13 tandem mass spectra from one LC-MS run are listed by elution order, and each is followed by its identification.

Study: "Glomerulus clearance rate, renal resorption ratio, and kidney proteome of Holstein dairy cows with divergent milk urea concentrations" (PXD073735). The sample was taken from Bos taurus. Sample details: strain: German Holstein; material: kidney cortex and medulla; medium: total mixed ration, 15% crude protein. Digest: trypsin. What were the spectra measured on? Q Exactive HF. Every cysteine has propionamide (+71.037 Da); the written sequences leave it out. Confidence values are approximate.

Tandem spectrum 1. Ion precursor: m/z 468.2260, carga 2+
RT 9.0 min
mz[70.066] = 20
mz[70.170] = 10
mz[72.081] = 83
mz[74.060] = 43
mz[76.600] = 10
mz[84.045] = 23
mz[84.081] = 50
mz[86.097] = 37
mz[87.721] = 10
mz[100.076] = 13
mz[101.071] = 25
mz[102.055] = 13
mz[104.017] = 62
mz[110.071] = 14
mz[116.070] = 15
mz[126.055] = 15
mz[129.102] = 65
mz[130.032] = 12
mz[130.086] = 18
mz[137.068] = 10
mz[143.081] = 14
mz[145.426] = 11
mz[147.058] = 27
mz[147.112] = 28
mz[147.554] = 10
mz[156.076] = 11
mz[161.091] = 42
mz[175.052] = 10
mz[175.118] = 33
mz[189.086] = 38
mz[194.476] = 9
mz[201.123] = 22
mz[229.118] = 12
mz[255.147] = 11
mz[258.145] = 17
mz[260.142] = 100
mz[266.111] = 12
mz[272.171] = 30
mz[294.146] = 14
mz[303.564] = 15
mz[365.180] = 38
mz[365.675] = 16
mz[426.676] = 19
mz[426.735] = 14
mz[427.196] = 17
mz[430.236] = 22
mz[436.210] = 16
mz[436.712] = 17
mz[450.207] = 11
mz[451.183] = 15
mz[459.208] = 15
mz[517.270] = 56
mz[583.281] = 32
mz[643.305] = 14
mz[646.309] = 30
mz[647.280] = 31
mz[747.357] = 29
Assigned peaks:
175.118 → y1
272.171 → y2
430.236 → y4
517.270 → y5
646.309 → y6
747.357 → y7
189.086 → b2
255.147 → y2-NH3
365.180 → y7-H2O²⁺
365.675 → y7-NH3²⁺
74.060 → a1
161.091 → a2
70.066 → P immonium
84.045 → E-H2O immonium
102.055 → E immonium
Suggested sequence: TSTESSAPR - very high, 99%
Formula: C36H62N12O17
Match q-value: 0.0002

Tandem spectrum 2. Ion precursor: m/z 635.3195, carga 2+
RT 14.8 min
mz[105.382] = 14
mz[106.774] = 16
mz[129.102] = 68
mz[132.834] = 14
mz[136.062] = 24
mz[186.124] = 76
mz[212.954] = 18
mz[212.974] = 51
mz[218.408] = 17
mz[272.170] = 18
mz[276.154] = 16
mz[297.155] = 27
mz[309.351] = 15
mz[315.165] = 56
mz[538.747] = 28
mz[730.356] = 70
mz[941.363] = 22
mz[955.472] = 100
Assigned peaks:
276.154 → y2
730.356 → y6
955.472 → y8
186.124 → b2
315.165 → b3
129.102 → y1-H2O
297.155 → b3-H2O
Suggested sequence: GKEPQPVEEEK - high, 90%
Formula: C54H88N14O21
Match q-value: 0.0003

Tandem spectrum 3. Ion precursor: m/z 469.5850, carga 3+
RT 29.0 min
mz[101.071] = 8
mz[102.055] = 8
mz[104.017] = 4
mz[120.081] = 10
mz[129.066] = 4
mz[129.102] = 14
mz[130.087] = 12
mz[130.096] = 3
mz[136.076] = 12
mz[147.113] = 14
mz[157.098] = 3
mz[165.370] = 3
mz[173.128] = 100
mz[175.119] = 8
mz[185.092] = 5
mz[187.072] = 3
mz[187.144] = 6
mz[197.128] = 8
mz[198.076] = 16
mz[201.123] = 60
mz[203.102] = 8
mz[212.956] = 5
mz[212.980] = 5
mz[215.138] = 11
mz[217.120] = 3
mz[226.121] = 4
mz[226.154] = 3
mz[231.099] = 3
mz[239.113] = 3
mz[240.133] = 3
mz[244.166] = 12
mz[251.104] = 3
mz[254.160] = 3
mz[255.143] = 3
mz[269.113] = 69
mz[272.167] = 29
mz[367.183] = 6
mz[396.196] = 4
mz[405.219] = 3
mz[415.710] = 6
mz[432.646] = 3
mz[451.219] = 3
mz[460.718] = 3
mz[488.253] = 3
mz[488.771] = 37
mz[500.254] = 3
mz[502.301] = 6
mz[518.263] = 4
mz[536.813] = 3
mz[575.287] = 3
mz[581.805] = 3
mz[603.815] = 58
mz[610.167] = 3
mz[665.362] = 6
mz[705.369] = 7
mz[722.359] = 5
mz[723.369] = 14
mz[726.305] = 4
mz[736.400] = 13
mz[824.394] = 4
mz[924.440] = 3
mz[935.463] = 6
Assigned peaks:
175.119 → y1
488.771 → y8²⁺
603.815 → y10²⁺
201.123 → b2
254.160 → y2-H2O
255.143 → y2-NH3
705.369 → y6-H2O
173.128 → a2
203.102 → TE-CO internal
226.121 → PQ internal
231.099 → TE internal
101.071 → Q immonium
102.055 → E immonium
Suggested sequence: TVTEPRPPQEPR - high, 90%
Formula: C60H99N19O20
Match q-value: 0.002

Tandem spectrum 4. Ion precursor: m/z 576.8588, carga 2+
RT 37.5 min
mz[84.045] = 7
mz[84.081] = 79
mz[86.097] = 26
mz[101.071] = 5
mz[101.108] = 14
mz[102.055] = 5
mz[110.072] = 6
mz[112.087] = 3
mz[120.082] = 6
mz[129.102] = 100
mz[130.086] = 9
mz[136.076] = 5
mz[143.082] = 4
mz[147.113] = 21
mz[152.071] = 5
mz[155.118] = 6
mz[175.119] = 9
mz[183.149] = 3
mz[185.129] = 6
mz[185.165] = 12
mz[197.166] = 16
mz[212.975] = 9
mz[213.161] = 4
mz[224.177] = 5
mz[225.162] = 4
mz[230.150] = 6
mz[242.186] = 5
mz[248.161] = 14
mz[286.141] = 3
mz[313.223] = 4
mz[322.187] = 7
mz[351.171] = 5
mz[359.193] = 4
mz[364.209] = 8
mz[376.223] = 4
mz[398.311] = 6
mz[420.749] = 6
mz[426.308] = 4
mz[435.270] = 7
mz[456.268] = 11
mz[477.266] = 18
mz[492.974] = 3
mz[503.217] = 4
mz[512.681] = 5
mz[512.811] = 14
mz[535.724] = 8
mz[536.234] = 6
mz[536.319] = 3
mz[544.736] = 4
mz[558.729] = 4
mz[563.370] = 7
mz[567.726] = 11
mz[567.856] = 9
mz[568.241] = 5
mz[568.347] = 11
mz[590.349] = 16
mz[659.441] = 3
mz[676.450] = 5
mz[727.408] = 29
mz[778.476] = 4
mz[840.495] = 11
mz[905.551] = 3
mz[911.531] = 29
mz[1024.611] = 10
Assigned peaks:
147.113 → y1
248.161 → y2
376.223 → y3
477.266 → y4
590.349 → y5
727.408 → y6
364.209 → y6²⁺
840.495 → y7
420.749 → y7²⁺
911.531 → y8
456.268 → y8²⁺
1024.611 → y9
512.811 → y9²⁺
242.186 → b2
313.223 → b3
426.308 → b4
563.370 → b5
676.450 → b6
905.551 → b8
129.102 → y1-H2O
130.086 → y1-NH3
230.150 → y2-H2O
359.193 → y3-NH3
224.177 → b2-H2O
225.162 → b2-NH3
101.108 → a1
398.311 → a4
567.856 → parent-H2O²⁺
568.347 → parent-NH3²⁺
185.129 → IA internal
322.187 → ALH internal
435.270 → IALH internal
84.045 → Q-NH3 immonium
84.081 → K-NH3 immonium
86.097 → L/I immonium
101.071 → Q immonium
110.072 → H immonium
Suggested sequence: KIALHLTQTK - very high, 99%
Formula: C52H93N15O14
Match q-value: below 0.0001

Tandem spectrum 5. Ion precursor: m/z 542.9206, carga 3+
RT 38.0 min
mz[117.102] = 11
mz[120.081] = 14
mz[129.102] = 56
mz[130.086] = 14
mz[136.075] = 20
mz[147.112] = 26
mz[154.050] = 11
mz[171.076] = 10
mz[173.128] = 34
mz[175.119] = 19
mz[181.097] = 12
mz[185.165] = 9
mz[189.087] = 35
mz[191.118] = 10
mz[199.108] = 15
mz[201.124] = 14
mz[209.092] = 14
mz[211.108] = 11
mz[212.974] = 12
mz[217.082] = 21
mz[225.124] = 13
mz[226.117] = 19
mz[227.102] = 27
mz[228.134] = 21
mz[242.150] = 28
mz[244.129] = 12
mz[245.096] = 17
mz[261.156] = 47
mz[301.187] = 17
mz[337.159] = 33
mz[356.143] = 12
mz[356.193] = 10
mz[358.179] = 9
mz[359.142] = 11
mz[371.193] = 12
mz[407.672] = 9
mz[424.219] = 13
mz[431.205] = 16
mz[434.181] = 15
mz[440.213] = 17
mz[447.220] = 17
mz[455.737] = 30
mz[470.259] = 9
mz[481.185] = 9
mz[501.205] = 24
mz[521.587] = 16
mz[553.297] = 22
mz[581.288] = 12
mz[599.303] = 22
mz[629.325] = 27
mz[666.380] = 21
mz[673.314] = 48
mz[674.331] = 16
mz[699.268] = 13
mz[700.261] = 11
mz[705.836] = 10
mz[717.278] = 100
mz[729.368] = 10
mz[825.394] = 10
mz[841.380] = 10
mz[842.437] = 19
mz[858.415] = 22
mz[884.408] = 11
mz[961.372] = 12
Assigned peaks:
147.112 → y1
261.156 → y2
447.220 → y4
673.314 → y6
337.159 → y6²⁺
242.150 → b2
371.193 → b3
470.259 → b4
599.303 → b5
825.394 → b7
129.102 → y1-H2O
130.086 → y1-NH3
244.129 → y2-NH3
225.124 → b2-NH3
581.288 → b5-H2O
356.143 → EPE internal
Suggested sequence: QLEVEPEEPEGENK - very high, 99%
Formula: C68H107N17O29
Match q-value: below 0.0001

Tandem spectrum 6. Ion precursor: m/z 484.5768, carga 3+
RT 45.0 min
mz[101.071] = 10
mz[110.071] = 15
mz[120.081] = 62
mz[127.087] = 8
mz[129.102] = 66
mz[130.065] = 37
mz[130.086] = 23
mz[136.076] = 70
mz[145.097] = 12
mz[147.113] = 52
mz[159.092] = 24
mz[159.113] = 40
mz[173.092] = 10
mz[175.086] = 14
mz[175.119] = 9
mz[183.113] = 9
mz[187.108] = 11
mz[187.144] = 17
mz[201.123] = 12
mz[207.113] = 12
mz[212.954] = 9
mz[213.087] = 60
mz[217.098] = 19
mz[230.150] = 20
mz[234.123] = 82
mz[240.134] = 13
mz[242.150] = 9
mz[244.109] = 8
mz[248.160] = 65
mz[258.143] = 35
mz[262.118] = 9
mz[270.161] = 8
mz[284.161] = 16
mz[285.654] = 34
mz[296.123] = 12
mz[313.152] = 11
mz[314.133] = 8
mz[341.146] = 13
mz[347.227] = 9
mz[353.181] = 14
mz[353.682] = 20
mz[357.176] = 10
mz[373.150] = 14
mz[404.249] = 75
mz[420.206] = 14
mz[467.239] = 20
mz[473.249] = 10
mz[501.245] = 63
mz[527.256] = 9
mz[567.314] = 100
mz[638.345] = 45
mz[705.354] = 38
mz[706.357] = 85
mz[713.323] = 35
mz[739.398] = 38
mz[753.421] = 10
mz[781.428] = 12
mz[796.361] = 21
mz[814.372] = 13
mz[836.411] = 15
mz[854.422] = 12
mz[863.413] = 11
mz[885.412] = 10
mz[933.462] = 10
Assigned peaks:
147.113 → y1
248.160 → y2
347.227 → y3
404.249 → y4
567.314 → y5
284.161 → y5²⁺
638.345 → y6
739.398 → y7
854.422 → y8
258.143 → b2
501.245 → b4
713.323 → b6
814.372 → b7
885.412 → b8
129.102 → y1-H2O
130.086 → y1-NH3
836.411 → y8-H2O
933.462 → y9-H2O
467.239 → y9-H2O²⁺
240.134 → b2-H2O
796.361 → b7-H2O
230.150 → a2
473.249 → a4
145.097 → TA-CO internal
173.092 → TA internal
183.113 → VT-H2O internal
201.123 → VT internal
213.087 → PD internal
244.109 → GW internal
296.123 → PDT-H2O internal
314.133 → PDT internal
373.150 → EGW internal
136.076 → Y immonium
159.092 → W immonium
Suggested sequence: KEGWPDTAYGVTK - very high, 99%
Formula: C66H98N16O21
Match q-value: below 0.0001

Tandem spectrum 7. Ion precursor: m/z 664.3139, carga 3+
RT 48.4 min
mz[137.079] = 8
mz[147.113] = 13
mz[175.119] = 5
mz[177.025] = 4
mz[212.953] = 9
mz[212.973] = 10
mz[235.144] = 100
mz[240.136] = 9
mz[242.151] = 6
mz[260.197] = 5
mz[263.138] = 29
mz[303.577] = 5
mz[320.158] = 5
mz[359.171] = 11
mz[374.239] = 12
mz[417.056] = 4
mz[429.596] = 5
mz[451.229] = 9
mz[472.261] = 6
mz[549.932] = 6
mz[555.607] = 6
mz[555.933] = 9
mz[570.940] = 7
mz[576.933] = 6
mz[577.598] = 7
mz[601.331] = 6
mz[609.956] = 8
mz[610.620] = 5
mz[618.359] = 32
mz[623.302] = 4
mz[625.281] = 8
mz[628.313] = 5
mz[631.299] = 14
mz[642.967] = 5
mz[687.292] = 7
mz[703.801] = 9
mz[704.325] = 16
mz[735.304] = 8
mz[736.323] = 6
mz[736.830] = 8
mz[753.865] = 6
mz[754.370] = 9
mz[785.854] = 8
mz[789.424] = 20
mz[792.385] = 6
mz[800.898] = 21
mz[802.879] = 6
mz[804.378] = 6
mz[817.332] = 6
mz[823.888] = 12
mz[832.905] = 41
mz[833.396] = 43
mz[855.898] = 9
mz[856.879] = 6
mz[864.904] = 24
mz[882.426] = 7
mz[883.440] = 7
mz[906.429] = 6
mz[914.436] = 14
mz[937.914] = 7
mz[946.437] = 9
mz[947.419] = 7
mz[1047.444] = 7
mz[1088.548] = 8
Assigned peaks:
147.113 → y1
260.197 → y2
374.239 → y3
618.359 → y5
789.424 → y7
736.323 → y12²⁺
785.854 → y13²⁺
864.904 → y15²⁺
576.933 → y15³⁺
946.437 → y16²⁺
263.138 → b2
320.158 → b3
804.378 → b7
687.292 → b12²⁺
601.331 → y5-NH3
753.865 → y13-CH4SO²⁺
832.905 → y15-CH4SO²⁺
855.898 → y15-H2O²⁺
914.436 → y16-CH4SO²⁺
937.914 → y16-NH3²⁺
1047.444 → b9-H2O
235.144 → a2
359.171 → NPF internal
736.830 → y12²⁺+i
754.370 → y13-CH4SO²⁺+i
Suggested sequence: VYGTVM(+15.99)HM(+15.99)NHGNPFNLK - very high, 99%
Formula: C87H131N25O25S2
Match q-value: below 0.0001

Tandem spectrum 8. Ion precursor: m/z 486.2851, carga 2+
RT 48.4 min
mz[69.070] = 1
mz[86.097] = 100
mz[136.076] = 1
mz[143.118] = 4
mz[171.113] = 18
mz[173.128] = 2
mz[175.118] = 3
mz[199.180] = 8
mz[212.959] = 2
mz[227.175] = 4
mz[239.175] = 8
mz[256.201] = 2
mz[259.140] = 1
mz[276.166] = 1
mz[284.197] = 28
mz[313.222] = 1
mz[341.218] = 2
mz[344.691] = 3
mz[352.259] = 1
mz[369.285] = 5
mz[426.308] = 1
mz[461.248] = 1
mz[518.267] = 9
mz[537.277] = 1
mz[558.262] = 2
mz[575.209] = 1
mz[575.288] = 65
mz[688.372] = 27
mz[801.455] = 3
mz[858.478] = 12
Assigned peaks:
175.118 → y1
276.166 → y2
461.248 → y4
518.267 → y5
575.288 → y6
688.372 → y7
344.691 → y7²⁺
801.455 → y8
858.478 → y9
171.113 → b2
284.197 → b3
259.140 → y2-NH3
558.262 → y6-NH3
143.118 → a2
256.201 → a3
199.180 → LL-CO internal
227.175 → LL internal
341.218 → GLLG internal
86.097 → L/I immonium
Suggested sequence: IGLLGGNATR - very high, 99%
Formula: C41H74N14O13
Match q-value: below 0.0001

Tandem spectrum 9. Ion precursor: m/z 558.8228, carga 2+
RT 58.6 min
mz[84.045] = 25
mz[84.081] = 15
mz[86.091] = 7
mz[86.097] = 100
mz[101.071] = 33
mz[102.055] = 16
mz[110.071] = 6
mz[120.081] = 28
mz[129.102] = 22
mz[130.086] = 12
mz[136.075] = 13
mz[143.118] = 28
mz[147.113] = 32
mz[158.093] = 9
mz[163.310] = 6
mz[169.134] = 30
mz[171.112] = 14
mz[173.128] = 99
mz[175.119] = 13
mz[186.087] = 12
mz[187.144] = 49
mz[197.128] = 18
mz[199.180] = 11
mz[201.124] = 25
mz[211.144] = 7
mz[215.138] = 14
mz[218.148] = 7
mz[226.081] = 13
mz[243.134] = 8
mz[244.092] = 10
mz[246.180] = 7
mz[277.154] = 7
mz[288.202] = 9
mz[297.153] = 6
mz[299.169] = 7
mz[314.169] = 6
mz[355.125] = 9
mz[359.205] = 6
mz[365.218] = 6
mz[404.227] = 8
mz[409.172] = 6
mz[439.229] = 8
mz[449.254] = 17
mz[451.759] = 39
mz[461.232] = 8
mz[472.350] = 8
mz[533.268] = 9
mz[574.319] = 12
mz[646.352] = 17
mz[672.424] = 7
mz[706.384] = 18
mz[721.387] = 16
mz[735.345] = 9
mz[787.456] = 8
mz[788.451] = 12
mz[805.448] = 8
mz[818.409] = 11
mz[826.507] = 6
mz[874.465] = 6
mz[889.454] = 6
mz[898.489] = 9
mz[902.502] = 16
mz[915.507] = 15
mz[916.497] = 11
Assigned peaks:
147.113 → y1
218.148 → y2
365.218 → y3
706.384 → y6
805.448 → y7
902.502 → y8
451.759 → y8²⁺
215.138 → b2
129.102 → y1-H2O
130.086 → y1-NH3
201.124 → y2-NH3
197.128 → b2-H2O
187.144 → a2
439.229 → PVNQ internal
84.045 → Q-NH3 immonium
84.081 → K-NH3 immonium
86.097 → L/I immonium
101.071 → Q immonium
120.081 → F immonium
Suggested sequence: TLPVNQVFAK - very high, 99%
Formula: C52H85N13O14
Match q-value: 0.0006
Likely also present: ENEVLEAWK/2 at m/z 559.28, with b2 244.092, y3 404.227, y4 533.268, y5 646.352, y7 874.465

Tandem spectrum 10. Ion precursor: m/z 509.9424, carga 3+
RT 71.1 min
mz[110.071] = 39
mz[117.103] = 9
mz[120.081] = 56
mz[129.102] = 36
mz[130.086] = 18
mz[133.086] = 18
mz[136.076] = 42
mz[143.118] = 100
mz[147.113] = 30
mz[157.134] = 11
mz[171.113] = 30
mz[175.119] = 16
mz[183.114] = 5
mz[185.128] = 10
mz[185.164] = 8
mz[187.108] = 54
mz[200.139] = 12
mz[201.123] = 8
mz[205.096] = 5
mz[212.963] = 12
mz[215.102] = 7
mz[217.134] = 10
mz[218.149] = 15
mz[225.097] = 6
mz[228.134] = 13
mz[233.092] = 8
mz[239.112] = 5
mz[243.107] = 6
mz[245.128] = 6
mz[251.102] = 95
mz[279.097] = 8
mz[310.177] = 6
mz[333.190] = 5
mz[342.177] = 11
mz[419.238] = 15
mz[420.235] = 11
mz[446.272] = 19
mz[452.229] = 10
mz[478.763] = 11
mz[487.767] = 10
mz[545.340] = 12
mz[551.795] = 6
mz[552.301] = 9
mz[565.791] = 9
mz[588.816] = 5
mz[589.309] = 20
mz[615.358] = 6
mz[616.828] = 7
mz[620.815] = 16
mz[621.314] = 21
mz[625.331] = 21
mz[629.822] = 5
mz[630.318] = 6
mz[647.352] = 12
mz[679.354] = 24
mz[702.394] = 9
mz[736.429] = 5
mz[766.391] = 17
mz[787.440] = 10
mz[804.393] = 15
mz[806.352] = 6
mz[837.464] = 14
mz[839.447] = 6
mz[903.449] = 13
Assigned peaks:
175.119 → y1
419.238 → y3
679.354 → y5
766.391 → y6
903.449 → y7
452.229 → y7²⁺
565.791 → y9²⁺
629.822 → y10²⁺
171.113 → b2
615.358 → y5-CH4SO
702.394 → y6-CH4SO
839.447 → y7-CH4SO
620.815 → y10-H2O²⁺
621.314 → y10-NH3²⁺
143.118 → a2
342.177 → VQN internal
110.071 → H immonium
120.081 → F immonium
630.318 → y10²⁺+i
Suggested sequence: GIVQNLHSM(+15.99)LPFR - very high, 99%
Formula: C68H110N20O18S
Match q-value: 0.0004
Likely also present: LAAVDATVNQVLASR/3 at m/z 509.96, with b2 185.128, y3 333.190, y4 446.272, y5 545.340, y7 787.440

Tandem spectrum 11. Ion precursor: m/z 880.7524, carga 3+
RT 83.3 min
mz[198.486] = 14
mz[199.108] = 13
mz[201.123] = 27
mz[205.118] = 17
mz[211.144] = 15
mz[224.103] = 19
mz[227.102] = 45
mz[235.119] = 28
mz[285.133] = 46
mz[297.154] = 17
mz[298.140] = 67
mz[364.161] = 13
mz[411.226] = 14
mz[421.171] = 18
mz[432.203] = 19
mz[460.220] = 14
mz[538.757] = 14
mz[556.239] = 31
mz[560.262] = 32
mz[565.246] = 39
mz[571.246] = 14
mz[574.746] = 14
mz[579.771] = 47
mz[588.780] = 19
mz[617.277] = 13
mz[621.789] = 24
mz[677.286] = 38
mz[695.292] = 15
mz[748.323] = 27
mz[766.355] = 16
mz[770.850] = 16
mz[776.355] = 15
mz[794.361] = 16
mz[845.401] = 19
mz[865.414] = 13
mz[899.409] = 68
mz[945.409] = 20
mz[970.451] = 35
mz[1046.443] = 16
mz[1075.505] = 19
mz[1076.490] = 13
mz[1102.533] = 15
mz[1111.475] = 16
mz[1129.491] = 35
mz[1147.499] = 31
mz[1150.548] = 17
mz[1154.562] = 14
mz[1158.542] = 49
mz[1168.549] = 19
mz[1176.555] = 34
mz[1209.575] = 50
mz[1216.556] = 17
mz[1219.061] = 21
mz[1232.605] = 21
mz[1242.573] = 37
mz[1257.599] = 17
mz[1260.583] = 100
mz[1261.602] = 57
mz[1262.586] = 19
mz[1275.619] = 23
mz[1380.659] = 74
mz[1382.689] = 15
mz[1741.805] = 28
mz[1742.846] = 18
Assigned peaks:
205.118 → y2
899.409 → y8
970.451 → y9
1154.562 → y11
1380.659 → y13
285.133 → b2
432.203 → b3
560.262 → b4
617.277 → b5
945.409 → b8
1046.443 → b9
1147.499 → b10
1260.583 → b11
1741.805 → b16
1129.491 → b10-H2O
565.246 → b10-H2O²⁺
1242.573 → b11-H2O
621.789 → b11-H2O²⁺
770.850 → b14-NH3²⁺
1209.575 → b22-H2O²⁺
199.108 → PE-CO internal
201.123 → TV internal
211.144 → LP internal
227.102 → PE internal
235.119 → PH internal
298.140 → PEA internal
364.161 → PHE internal
411.226 → LPEA internal
Suggested sequence: FHFQGPCGTTLPEALAPHETETVS - very high, 99%
Formula: C117H174N30O38S
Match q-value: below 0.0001

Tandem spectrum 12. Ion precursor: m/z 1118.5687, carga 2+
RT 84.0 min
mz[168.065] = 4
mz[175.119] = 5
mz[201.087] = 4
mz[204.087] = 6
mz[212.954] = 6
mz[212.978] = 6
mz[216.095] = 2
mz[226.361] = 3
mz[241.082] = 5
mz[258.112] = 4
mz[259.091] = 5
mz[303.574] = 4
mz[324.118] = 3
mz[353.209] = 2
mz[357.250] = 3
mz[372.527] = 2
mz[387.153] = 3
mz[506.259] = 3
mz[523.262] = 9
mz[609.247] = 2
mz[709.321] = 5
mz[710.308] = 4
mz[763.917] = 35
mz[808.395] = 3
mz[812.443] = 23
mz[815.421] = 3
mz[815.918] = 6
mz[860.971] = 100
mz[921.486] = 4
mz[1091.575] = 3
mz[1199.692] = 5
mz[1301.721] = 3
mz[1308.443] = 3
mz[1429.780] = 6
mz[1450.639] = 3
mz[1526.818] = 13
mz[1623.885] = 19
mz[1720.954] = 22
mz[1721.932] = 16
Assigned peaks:
175.119 → y1
523.262 → y4
709.321 → y6
808.395 → y7
921.486 → y8
1091.575 → y10
1429.780 → y13
1526.818 → y14
763.917 → y14²⁺
1623.885 → y15
812.443 → y15²⁺
1720.954 → y16
860.971 → y16²⁺
258.112 → b3
387.153 → b4
710.308 → b7
201.087 → AE internal
241.082 → EE-H2O internal
259.091 → EE internal
Suggested sequence: GAEEEPPPPLQAVLVADSFNR - very high, 99%
Formula: C99H154N26O33
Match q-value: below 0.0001

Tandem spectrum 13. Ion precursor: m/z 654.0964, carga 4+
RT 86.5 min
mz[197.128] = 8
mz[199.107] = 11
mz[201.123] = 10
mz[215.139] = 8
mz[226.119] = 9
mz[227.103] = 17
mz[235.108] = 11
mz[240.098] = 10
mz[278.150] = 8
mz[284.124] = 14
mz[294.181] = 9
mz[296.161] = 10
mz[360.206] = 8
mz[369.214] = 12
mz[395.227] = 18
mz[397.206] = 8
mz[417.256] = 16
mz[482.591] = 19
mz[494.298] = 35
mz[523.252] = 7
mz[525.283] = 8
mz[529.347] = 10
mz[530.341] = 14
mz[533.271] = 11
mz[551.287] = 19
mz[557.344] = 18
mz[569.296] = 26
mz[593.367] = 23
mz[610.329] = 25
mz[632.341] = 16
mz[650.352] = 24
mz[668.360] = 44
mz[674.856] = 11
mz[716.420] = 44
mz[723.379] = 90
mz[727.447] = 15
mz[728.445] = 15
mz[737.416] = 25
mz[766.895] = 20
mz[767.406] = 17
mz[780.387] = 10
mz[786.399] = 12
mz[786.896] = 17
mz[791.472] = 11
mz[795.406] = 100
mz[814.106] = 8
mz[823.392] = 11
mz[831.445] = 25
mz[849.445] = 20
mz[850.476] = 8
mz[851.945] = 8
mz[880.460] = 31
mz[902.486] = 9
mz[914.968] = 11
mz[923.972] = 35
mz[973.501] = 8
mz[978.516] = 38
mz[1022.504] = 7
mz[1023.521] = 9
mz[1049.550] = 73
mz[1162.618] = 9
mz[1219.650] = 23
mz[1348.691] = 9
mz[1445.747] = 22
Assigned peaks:
417.256 → y3
530.341 → y4
716.420 → y5
831.445 → y6
978.516 → y7
1049.550 → y8
525.283 → y8²⁺
1162.618 → y9
1219.650 → y10
610.329 → y10²⁺
1348.691 → y11
674.856 → y11²⁺
1445.747 → y12
723.379 → y12²⁺
482.591 → y12³⁺
766.895 → y13²⁺
795.406 → y14²⁺
851.945 → y15²⁺
880.460 → y16²⁺
923.972 → y17²⁺
973.501 → y18²⁺
632.341 → y24⁴⁺
569.296 → b6
668.360 → b7
786.399 → y14-H2O²⁺
786.896 → y14-NH3²⁺
914.968 → y17-H2O²⁺
551.287 → b6-H2O
650.352 → b7-H2O
199.107 → PT internal
201.123 → TV internal
227.103 → PE internal
278.150 → PPT-H2O internal
284.124 → PEG internal
296.161 → PPT internal
395.227 → PPTV internal
397.206 → PEGI internal
494.298 → PPTVV internal
593.367 → PPTVVV internal
Suggested sequence: SSPPTVVVSGIGSPEGIAFDWINKR - very high, 99%
Formula: C118H185N31O36
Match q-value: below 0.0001